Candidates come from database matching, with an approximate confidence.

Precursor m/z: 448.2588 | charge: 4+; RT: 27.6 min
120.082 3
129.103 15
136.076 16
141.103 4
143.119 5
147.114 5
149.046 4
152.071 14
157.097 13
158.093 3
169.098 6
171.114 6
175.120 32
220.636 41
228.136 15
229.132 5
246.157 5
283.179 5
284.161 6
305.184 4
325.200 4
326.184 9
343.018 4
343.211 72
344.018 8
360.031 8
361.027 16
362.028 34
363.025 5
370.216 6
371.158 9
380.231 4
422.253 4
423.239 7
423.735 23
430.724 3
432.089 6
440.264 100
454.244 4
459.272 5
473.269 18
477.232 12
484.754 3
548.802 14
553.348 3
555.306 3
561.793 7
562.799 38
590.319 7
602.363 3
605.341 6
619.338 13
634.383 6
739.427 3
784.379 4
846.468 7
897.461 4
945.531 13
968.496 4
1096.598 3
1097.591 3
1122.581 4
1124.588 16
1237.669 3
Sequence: not identified
Neutral mass: 1789.006 Da

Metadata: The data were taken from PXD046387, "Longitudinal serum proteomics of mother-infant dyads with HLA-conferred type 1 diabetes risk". Sample: Homo sapiens. Sample details: material: serum; clinical group: HLA-conferred type 1 diabetes risk; time: time of delivery. Protease used: trypsin. The mass spectrometer used was Q Exactive HF, with HCD as the fragmentation method.